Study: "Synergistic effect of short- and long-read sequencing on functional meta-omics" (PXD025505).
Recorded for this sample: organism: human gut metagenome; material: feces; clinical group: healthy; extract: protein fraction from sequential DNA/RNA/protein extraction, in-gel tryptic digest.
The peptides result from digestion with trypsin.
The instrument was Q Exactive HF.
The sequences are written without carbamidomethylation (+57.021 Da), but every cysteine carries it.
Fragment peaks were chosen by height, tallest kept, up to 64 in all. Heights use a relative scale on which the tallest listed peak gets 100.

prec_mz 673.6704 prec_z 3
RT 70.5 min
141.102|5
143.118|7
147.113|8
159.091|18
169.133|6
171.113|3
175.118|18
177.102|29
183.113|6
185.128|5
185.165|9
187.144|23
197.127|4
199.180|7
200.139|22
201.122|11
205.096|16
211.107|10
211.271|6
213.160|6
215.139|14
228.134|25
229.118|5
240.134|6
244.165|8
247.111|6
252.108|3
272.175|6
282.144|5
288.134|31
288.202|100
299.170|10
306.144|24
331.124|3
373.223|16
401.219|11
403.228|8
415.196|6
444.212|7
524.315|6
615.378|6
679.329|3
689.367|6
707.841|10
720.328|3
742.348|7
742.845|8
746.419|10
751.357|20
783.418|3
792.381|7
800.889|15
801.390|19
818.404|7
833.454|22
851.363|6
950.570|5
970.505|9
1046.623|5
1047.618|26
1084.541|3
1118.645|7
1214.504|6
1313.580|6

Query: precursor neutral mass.
2017.989 Da [(m/z − 1.00728) × 3].

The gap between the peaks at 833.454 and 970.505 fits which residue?
Observed 137.051, residue mass 137.059, matched to histidine (H).

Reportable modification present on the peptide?
Negative.

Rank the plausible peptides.
GFTIVSGGTDNHSMLVDLR (99%)

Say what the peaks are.
175.118 y1; 288.202 y2; 403.228 y3; 615.378 y5; 746.419 y6; 833.454 y7; 970.505 y8; 1084.541 y9; 679.329 y12(2+); 707.841 y13(2+); 751.357 y14(2+); 800.889 y15(2+); 205.096 b2; 306.144 b3; 742.348 y14-18(2+); 742.845 y14-17(2+); 792.381 y15-17(2+); 288.134 b3-18; 401.219 b4-18; 177.102 a2; 185.165 internal-IV-28; 187.144 internal-TI-28; 197.127 internal-TI-18; 201.122 internal-DL-28; 213.160 internal-IV; 215.139 internal-TI; 229.118 internal-DL; 252.108 internal-NH; 331.124 internal-TDN; 801.390 y15(2+) isotope